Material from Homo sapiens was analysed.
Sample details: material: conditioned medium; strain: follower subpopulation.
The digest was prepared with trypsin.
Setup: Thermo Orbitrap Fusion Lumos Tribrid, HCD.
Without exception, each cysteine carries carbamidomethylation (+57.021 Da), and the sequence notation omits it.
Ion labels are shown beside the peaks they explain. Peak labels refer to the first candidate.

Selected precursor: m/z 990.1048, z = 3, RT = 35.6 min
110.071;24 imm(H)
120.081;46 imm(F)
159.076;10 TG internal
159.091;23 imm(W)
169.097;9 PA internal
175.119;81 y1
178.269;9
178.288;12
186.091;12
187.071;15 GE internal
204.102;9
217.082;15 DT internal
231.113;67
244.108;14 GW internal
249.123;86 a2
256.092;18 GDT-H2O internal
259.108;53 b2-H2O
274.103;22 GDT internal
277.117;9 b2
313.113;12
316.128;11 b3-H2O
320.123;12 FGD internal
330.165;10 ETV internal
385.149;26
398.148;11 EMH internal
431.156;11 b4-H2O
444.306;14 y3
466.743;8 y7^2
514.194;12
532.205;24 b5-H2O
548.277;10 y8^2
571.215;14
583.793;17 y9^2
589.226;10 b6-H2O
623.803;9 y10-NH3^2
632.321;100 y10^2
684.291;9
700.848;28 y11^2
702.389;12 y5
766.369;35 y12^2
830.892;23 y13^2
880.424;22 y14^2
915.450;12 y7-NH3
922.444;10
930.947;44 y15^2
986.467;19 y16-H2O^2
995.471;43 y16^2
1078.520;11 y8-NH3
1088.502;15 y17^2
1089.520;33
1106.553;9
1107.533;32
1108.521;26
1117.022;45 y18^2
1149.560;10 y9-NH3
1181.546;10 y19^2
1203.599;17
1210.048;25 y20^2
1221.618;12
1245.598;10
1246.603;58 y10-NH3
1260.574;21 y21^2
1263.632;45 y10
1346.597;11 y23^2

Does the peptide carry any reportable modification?
Negative.

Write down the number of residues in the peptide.
Peptide length = 25 residues.

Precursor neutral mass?
The neutral mass is 2967.293 Da, from (m/z − 1.00728) × 3.

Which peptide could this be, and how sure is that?
  EFGDTGEGWETVEMHPAYTEEELRR (prob. 0.99)